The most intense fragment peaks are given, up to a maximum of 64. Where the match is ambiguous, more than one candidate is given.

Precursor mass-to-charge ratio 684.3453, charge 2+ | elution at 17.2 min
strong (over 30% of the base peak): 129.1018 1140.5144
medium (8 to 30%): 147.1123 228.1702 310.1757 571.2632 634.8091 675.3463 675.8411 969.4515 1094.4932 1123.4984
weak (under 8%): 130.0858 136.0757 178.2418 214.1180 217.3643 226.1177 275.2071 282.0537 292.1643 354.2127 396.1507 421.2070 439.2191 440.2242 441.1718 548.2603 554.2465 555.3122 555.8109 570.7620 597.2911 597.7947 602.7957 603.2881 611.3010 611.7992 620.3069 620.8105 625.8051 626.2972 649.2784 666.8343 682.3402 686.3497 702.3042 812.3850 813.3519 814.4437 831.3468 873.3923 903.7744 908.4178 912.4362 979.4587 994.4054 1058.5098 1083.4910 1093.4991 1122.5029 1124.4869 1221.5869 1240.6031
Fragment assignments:
m/z 147.11: y_1
m/z 310.18: y_2
m/z 439.22: y_3
m/z 554.25: y_4
m/z 682.34: y_5
m/z 912.44: y_7
m/z 969.45: y_8
m/z 1083.49: y_9
m/z 1140.51: y_10
m/z 570.76: y_10++
m/z 634.81: y_11++
m/z 228.17: b_2
m/z 686.35: b_7
m/z 814.44: b_8
m/z 1058.51: b_10
m/z 129.10: y_1-H2O
m/z 130.09: y_1-NH3
m/z 292.16: y_2-H2O
m/z 421.21: y_3-H2O
m/z 1122.50: y_10-H2O
m/z 1123.50: y_10-NH3
m/z 625.81: y_11-H2O++
m/z 626.30: y_11-NH3++
m/z 136.08: Imm-Y
m/z 571.26: y_10++ iso1
ID: VKGNGTEKDEYK [very strong, 99%]
Molecular formula: C58H94N16O22 | Calculated mass: 1366.6729 Da | Mass error: +2.3 ppm | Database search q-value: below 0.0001 | Neutral mass: 1366.676 Da

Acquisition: The sample material stems from Prevotella intermedia ATCC 25611 = DSM 20706. Recorded for this sample: strain: ATCC 25611; medium: brain-heart infusion and tryptic soy broth with hemin, vitamin K and cysteine; time: 24 h growth. Proteolysis: trypsin. Spectra were acquired on Orbitrap Fusion Lumos.